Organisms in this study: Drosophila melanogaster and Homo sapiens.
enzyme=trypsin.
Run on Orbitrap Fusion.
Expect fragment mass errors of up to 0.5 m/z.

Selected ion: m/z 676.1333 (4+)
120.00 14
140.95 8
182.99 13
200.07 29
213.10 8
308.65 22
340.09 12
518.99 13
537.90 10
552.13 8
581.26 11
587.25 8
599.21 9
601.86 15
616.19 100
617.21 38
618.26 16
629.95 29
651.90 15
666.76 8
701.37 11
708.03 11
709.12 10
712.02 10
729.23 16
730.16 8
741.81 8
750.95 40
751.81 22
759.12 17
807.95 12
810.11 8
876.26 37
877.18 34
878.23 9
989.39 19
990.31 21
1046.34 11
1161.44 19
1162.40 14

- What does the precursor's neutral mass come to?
  Neutral mass = 4 × (m/z − 1.00728) = 2700.504 Da.

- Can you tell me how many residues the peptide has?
  Length: 24 residues.

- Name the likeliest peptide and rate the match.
    AQLVVIAHDVDPLELVLFLPALC[+57.0215]R	0.99

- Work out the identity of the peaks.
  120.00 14 imm(F)
140.95 8 ?
182.99 13 b2-NH3
200.07 29 b2
213.10 8 ?
308.65 22 y5++
340.09 12 ?
518.99 13 y4
537.90 10 ?
552.13 8 ?
581.26 11 b11++
587.25 8 ?
599.21 9 y5-NH3
601.86 15 ?
616.19 100 y5
617.21 38 y5 isotope
618.26 16 ?
629.95 29 b12++
651.90 15 ?
666.76 8 ?
701.37 11 ?
708.03 11 ?
709.12 10 ?
712.02 10 ?
729.23 16 y6
730.16 8 y6 isotope
741.81 8 b14-H2O++
750.95 40 b14++
751.81 22 ?
759.12 17 ?
807.95 12 ?
810.11 8 ?
876.26 37 y7
877.18 34 ?
878.23 9 ?
989.39 19 y8
990.31 21 ?
1046.34 11 b10
1161.44 19 b11
1162.40 14 b11 isotope

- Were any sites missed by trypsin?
  Missed cleavages: none.

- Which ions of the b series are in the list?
  b2, b10, b11, b12 and b14.

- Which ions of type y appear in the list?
  y4, y5, y6, y7 and y8.